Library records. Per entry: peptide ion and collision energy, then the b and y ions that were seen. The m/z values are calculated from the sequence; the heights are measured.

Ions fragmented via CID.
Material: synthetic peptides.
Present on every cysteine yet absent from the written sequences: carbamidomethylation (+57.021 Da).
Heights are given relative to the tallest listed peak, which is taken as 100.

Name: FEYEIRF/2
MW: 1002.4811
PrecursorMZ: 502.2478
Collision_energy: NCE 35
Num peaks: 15
166.0863 37 y1
277.1183 43 b2
282.6606 2 y4++
322.1874 6 y2
364.1923 4 y5++
419.7083 100 b6++
428.7136 19 y6++
435.2714 6 y3
440.1816 7 b3
564.3140 9 y4
569.2242 3 b4
682.3083 2 b5
727.3774 55 y5
838.4094 84 b6
856.4199 5 y6

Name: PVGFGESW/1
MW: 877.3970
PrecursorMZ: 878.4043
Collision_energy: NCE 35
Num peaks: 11
254.1499 3 b3
292.1292 13 y2
401.2183 22 b4
421.1718 10 y3
458.2398 12 b5
478.1932 33 y4
587.2824 100 b6
625.2617 26 y5
674.3144 91 b7
682.2831 73 y6
781.3515 11 y7

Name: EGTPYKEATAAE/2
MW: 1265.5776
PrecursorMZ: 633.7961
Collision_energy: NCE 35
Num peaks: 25
219.0975 20 y2
288.1190 5 b3
290.1347 8 y3
360.1821 5 y7++
385.1718 8 b4
391.1823 15 y4
403.1900 10 b7++
438.7085 8 b8++
462.2195 10 y5
489.2324 8 b9++
490.2402 35 y9++
524.7509 32 b10++
540.7640 20 y10++
548.2351 5 b5
560.2695 100 b11++
569.2748 32 y11++
591.2620 20 y6
676.3301 2 b6
719.3570 10 y7
876.4098 8 b8
882.4203 8 y8
977.4575 20 b9
979.4731 32 y9
1048.4945 45 b10
1119.5317 22 b11

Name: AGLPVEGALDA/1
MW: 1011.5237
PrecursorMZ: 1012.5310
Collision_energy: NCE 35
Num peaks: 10
438.2711 3 b5
567.3137 25 b6
575.2672 17 y6
624.3351 6 b7
695.3723 57 b8
771.3883 91 y8
808.4564 89 b9
884.4724 14 y9
923.4833 100 b10
941.4938 4 y10

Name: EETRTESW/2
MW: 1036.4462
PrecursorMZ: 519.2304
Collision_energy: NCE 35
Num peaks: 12
205.0972 59 y1
259.0925 4 b2
292.1292 100 y2
390.1878 2 y6++
417.1854 4 b7++
421.1718 6 y3
454.7090 2 y7++
617.2889 1 b5
678.3206 6 y5
746.3315 15 b6
779.3682 14 y6
833.3635 19 b7

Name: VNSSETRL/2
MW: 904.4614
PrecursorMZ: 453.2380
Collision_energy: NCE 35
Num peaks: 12
214.1186 45 b2
288.2030 3 y2
301.1506 13 b3
388.1827 19 b4
389.2507 19 y3
403.7038 6 y7++
517.2253 3 b5
518.2933 23 y4
605.3253 26 y5
692.3574 100 y6
774.3741 3 b7
806.4003 10 y7

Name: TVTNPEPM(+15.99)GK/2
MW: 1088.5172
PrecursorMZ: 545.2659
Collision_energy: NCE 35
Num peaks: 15
204.1343 4 y2
302.1711 3 b3
337.6625 7 y6++
394.6840 4 y7++
416.2140 32 b4
445.2078 7 y8++
448.2224 15 y4
494.7420 2 y9++
513.2667 11 b5
577.2650 3 y5
642.3093 6 b6
674.3178 100 y6
788.3607 45 y7
886.3975 2 b8
943.4189 3 b9

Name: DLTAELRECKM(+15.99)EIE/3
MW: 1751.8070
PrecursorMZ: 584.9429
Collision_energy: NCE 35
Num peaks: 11
229.1183 7 b2
330.1660 4 b3
530.2457 11 b5
555.7495 4 y8++
612.2916 10 y9++
676.8129 18 y10++
712.3314 33 y11++
746.8422 2 b12++
762.8553 100 y12++
803.3842 36 b13++
825.3481 5 y6

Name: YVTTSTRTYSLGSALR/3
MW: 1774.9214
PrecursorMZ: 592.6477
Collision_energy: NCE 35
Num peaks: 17
263.1390 7 b2
364.1867 1 b3
446.2722 3 y4
484.2640 1 y9++
503.2936 15 y5
537.2667 3 b9++
562.3146 3 y10++
580.7828 11 b10++
612.8384 6 y11++
616.3777 3 y6
637.3248 6 b11++
656.3544 9 y12++
665.8355 2 b12++
703.4097 6 y7
706.8782 5 y13++
757.4021 100 y14++
806.9363 2 y15++

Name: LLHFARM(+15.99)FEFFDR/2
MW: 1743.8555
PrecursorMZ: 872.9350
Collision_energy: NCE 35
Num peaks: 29
364.2343 10 b3
369.7241 2 b6++
437.2143 6 y3
443.2418 6 b7++
504.2182 3 y7++
511.3027 6 b4
516.7760 2 b8++
581.2973 8 b9++
582.3398 13 b5
584.2827 100 y4
617.7873 5 y9++
654.8315 13 b10++
691.3215 6 y10++
713.3253 7 y5
728.3657 15 b11++
738.4410 16 b6
759.8510 14 y11++
785.8792 13 b12++
816.3930 26 y12++
860.3937 20 y6
885.4764 1 b7
1007.4291 10 y7
1032.5448 7 b8
1161.5874 56 b9
1163.5303 3 y8
1234.5674 2 y9
1308.6558 6 b10
1455.7242 3 b11
1570.7511 87 b12

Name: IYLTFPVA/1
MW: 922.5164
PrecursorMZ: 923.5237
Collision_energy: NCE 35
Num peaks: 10
277.1547 2 b2
286.1761 11 y3
390.2387 3 b3
433.2445 12 y4
491.2864 2 b4
534.2922 8 y5
638.3548 100 b5
647.3763 7 y6
735.4076 5 b6
834.4760 13 b7

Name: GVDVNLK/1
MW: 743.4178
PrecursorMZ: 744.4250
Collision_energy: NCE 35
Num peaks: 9
260.1969 10 y2
272.1241 14 b3
371.1925 12 b4
374.2398 45 y3
473.3082 100 y4
485.2354 15 b5
588.3351 35 y5
598.3195 65 b6
687.4036 2 y6